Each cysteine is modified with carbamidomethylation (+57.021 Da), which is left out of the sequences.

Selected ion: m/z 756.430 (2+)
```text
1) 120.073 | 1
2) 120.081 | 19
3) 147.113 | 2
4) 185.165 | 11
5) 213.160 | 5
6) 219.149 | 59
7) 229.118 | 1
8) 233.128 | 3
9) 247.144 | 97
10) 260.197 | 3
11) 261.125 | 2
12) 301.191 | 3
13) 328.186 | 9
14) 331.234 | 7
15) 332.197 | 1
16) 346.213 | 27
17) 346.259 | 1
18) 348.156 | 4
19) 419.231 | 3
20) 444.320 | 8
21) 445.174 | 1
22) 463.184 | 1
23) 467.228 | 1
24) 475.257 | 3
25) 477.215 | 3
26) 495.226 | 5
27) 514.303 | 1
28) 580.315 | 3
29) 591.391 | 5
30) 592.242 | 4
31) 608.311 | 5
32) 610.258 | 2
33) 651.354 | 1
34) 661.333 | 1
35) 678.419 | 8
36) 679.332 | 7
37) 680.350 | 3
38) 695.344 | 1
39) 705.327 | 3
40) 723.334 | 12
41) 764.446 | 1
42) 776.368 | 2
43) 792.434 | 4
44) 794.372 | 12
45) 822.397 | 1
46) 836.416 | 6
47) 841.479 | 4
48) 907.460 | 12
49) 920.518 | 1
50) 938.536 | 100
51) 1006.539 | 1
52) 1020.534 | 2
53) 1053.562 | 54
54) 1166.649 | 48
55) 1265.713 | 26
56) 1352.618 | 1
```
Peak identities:
y(1) +K: 147.11
y(2) +L: 260.20
y(3) +A: 331.23
y(4) +L: 444.32
y(5) +F: 591.39
y(6) +S: 678.42
y(7) +Y: 841.48
y(8) +P: 938.54
y(9) +D: 1053.56
y(10) +I: 1166.65
y(11) +V: 1265.71
b(2) +VF: 247.14
b(3) +V: 346.21
y(8)-H2O: 920.52
a(2): 219.15
int VI-CO: 185.17
int VI: 213.16
int ID: 229.12
int PY-CO: 233.13
int PY: 261.13
int VID: 328.19
int FLA: 332.20
int PYS: 348.16
int SFLA: 419.23
int DPYS: 463.18
int FVID: 475.26
int PYSF: 495.23
int PYSFL: 608.31
Imm-F: 120.08
Possible peptides: {"VFVIDPYSFLALK": "99%"}
Monoisotopic mass: 1510.8436 Da
Explained intensity: 85%
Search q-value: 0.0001
Organism: Trichoplusia ni
Measured neutral mass: 1510.845 Da

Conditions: Organisms in this study: Spodoptera frugiperda and Trichoplusia ni. Conditions of this sample: strain: High Five; material: cells; extract: tryptic peptides, high pH reversed-phase prefractionated; method: MaxQuant Andromeda peak list, HCD FTMS. The proteins underwent trypsin digestion. Fragment m/z values are singly charged equivalents where a charge could be assigned, and as recorded otherwise.